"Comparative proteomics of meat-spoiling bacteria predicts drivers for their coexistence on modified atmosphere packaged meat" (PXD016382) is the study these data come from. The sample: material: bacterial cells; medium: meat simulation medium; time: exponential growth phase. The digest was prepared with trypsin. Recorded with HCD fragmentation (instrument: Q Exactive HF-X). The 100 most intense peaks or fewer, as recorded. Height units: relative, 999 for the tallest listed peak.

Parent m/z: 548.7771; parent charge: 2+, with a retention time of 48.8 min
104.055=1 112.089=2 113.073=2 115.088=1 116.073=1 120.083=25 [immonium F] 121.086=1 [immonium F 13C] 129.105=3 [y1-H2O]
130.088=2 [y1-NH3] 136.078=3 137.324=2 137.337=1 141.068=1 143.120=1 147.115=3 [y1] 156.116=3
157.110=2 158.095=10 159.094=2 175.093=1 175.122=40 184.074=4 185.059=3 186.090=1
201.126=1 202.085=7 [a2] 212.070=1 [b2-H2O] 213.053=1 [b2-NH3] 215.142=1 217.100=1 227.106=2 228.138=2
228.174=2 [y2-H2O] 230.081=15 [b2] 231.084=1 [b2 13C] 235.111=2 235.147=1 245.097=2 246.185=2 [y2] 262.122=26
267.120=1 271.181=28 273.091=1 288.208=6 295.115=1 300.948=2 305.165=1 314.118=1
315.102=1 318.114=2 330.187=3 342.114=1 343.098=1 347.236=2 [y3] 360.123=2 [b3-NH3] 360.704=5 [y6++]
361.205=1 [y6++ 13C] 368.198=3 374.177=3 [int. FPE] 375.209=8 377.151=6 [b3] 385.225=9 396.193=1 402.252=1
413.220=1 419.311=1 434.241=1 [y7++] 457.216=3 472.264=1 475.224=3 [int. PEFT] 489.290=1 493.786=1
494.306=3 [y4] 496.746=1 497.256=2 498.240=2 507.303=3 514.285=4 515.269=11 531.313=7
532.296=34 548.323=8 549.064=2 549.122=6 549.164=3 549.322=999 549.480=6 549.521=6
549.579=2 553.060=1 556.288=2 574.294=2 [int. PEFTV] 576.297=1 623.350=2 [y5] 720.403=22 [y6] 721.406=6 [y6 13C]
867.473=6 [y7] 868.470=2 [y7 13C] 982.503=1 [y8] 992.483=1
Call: NDFPEFTVK
Estimated probability: 99%
Alternative assignments: n/a
Elemental formula: C51H73N11O16
Error: +14.6 ppm
Intensity explained: 9%
Observed mass: 1095.540 Da